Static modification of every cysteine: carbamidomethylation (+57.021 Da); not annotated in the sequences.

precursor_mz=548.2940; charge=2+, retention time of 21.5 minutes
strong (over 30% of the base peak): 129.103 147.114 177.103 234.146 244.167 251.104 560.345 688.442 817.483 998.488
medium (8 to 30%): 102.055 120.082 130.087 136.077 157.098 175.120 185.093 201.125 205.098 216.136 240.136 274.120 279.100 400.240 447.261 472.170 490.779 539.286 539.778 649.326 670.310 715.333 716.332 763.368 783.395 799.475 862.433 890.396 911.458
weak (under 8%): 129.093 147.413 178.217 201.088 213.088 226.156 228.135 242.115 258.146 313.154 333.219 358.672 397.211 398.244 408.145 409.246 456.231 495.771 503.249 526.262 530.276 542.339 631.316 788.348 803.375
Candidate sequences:
  DYEKLNVSK | 0.99
Formula: C48H78N12O17
Calculated monoisotopic mass: 1094.5608 Da
Explained intensity: 59%
Stretches of unproven order: none
Matched peaks: a2 = 251.104; y1-H2O = 129.103; y7 = 817.483; y1 = 147.114; y6 = 688.442; y5 = 560.345; y2 = 234.146; y8²⁺ = 490.779; imm. Y = 136.077; b2 = 279.100; y1-NH3 = 130.087; p-H2O²⁺ = 539.286; p-NH3²⁺ = 539.778; y4 = 447.261; y7-H2O²⁺ = 400.240; b6 = 763.368; int EK-H2O = 240.136; y2-H2O = 216.136; b7 = 862.433; imm. E = 102.055; b5 = 649.326; y7-H2O = 799.475; b3 = 408.145; b5-H2O = 631.316; int LN = 228.135; y7²⁺ = 409.246; y3 = 333.219; int EK = 258.146; y5-H2O = 542.339

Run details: Recorded for this sample: run type: standard; material: synthetic tryptic peptide pool. Measured on Orbitrap Fusion ETD (HCD). Sample: chemically synthesised peptides.